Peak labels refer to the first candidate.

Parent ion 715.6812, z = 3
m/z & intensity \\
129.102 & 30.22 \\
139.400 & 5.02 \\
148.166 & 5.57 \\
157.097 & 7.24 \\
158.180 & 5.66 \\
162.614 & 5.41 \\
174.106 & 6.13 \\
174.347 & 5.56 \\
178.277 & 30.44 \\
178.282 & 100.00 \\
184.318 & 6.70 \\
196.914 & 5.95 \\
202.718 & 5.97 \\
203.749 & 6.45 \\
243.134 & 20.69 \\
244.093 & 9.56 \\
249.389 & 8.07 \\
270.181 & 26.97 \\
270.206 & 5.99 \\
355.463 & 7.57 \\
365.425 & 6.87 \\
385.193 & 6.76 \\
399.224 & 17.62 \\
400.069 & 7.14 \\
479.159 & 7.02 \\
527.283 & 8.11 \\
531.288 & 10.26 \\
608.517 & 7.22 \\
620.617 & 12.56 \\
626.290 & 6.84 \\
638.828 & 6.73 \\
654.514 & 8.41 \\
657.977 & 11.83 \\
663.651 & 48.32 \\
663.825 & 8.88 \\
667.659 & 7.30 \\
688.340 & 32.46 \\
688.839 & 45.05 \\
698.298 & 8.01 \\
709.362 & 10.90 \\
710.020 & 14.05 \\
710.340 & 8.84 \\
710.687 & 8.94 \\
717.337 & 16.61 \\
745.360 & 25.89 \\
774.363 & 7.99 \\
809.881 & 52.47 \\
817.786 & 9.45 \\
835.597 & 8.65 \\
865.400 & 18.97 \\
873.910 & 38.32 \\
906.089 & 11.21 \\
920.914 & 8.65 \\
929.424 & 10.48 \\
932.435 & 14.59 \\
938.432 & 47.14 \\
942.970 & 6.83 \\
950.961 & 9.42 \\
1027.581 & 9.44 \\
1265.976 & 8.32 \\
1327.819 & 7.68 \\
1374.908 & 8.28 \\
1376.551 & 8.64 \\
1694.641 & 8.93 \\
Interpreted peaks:
| m/z | ion |
|---|---|
| 717.337 | y7 |
| 688.340 | y13++ |
| 745.360 | y14++ |
| 809.881 | y15++ |
| 873.910 | y16++ |
| 938.432 | y17++ |
| 663.651 | y18+++ |
| 157.097 | b2 |
| 270.181 | b3 |
| 399.224 | b4 |
| 527.283 | b5 |
| 865.400 | y16-NH3++ |
| 929.424 | y17-H2O++ |
| 129.102 | a2 |
| 688.839 | y13++ 13C |
Suggested sequence: GVIEQENPDSVIFGHTAM[Oxidation]GK
ID confidence: fairly high
Modified residues: oxidation on M18
Elemental formula: C92H145N25O32S
Calculated monoisotopic mass: 2144.0208 Da
Mass error: +0.4 ppm
Explained intensity: 45%
Bond coverage: 7 of 19

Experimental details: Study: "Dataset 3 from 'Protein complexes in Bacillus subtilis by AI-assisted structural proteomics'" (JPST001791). This sample is of Bacillus subtilis subsp. subtilis str. 168 origin. Recorded for this sample: strain: 168; material: cells, soluble proteome; treatment: in-cell crosslinking with DSSO; extract: crosslinked peptides enriched by cation exchange and size exclusion chromatography. Protease: trypsin. The experiment used Orbitrap Fusion Lumos as its mass spectrometer.